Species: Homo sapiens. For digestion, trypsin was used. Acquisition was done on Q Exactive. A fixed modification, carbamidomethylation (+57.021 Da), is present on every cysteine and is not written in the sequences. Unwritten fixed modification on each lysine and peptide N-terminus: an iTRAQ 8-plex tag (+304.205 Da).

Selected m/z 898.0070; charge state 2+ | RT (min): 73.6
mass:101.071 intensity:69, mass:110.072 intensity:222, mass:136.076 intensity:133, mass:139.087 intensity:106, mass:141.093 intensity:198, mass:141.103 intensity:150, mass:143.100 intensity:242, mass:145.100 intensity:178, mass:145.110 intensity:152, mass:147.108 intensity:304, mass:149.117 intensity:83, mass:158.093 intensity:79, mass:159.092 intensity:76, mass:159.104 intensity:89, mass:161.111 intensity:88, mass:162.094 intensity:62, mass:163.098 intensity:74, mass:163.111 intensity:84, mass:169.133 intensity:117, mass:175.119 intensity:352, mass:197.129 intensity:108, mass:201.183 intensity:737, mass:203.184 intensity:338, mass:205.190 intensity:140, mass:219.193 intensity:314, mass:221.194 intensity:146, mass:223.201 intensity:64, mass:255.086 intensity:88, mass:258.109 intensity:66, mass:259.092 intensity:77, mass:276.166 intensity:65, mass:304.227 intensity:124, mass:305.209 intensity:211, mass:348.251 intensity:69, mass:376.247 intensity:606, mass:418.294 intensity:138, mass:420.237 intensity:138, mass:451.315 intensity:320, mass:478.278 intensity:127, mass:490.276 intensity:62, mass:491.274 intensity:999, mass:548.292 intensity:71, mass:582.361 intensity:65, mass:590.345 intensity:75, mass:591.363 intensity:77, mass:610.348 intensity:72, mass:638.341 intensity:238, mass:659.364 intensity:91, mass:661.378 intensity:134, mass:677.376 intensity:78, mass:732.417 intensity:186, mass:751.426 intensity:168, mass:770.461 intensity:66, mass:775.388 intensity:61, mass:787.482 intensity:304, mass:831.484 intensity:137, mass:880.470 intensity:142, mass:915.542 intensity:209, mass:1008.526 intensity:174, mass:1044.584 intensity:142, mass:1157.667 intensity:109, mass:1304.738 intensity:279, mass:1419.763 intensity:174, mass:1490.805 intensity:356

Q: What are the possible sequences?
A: ADFLEQPVLGFVR (0.99)

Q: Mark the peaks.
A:
| m/z | ion |
|---|---|
| 175.12 | y1 |
| 478.28 | y4 |
| 591.36 | y5 |
| 787.48 | y7 |
| 915.54 | y8 |
| 1044.58 | y9 |
| 1157.67 | y10 |
| 1304.74 | y11 |
| 1419.76 | y12 |
| 376.25 | b1 |
| 491.27 | b2 |
| 638.34 | b3 |
| 751.43 | b4 |
| 880.47 | b5 |
| 1008.53 | b6 |
| 158.09 | y1-NH3 |
| 770.46 | y7-NH3 |
| 348.25 | a1 |
| 610.35 | a3 |
| 101.07 | imm. Q |

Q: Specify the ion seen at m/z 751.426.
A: For m/z 751.426, the assignment is b4: the first 4 residues (ADFL), charge 1+.

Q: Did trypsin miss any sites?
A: Missed sites: 0.